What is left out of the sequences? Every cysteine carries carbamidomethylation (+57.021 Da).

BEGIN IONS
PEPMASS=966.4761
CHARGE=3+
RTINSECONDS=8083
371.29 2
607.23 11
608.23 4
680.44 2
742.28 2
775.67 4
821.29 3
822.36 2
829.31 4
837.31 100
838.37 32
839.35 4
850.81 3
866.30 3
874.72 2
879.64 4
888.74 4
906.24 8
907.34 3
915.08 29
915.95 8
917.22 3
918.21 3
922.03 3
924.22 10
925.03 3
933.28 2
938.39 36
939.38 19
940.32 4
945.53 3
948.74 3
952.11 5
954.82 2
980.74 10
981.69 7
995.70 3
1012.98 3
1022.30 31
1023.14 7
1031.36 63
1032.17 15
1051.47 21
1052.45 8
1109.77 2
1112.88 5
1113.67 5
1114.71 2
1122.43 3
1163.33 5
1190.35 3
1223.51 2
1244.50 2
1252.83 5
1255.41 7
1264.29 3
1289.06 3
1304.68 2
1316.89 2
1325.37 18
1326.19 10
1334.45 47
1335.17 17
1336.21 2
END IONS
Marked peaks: 371.29 b4, 607.23 y5-H2O, 608.23 y5-H2O M+1, 680.44 b7, 837.31 y7, 838.37 y7 M+1, 906.24 y16²⁺, 915.08 b18-H2O²⁺, 924.22 b18²⁺, 938.39 y8, 939.38 y8 M+1, 980.74 b19²⁺, 1022.30 b20-H2O²⁺, 1031.36 b20²⁺, 1051.47 y9, 1052.45 y9 M+1, 1109.77 y20²⁺, 1122.43 y10, 1223.51 y11, 1252.83 b24²⁺, 1264.29 y23²⁺, 1325.37 b25-H2O²⁺, 1334.45 b25²⁺
Assignment: TAVVPLVYGGETKMVETALTPDACYPD
Estimated probability: 0.90
Modifications: only the fixed ones
Calculated mass: 2896.3874 Da
Precursor mass error: +6.6 ppm
Bond coverage: 10 of 26
Protein: Immunoglobulin J chain (JCHAIN, P01591)
Residues: 133-159
Species: Homo sapiens
Order not fixed by the main ion series: T1-V4, P5-V7, Y8-E11, T12-E16, P21-C24, P26-D27

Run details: The sample is from Homo sapiens. Sample conditions: method: Orbitrap Fusion Lumos, chymotrypsin digest, CID. Proteolysis: chymotrypsin. Spectra were acquired by CID fragmentation. Fragment masses are of low resolution, good to about 0.5 m/z.